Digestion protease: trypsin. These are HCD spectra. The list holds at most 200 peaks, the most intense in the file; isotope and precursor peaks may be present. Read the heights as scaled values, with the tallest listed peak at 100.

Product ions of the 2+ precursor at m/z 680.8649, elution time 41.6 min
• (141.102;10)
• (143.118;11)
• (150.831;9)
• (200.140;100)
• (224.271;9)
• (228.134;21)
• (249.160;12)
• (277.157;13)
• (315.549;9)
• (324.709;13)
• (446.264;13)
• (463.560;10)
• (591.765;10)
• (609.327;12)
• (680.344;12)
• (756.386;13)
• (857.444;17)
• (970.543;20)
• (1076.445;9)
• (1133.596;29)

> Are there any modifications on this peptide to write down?
No, none.

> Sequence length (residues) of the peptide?
The peptide is 11 residues long.

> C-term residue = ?
Lysine, i.e. K.

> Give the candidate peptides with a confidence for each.
1) NIYLTFFDISK (confidence 99%)

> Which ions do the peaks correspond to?
200.14 is a2 | 228.13 is b2 | 249.16 is internal IY-28 | 277.16 is internal IY | 609.33 is y5 | 756.39 is y6 | 857.44 is y7 | 970.54 is y8 | 1133.60 is y9

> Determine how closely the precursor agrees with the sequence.
Compared with the calculated m/z (680.8610), the error amounts to +5.7 ppm.

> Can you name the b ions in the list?
b2.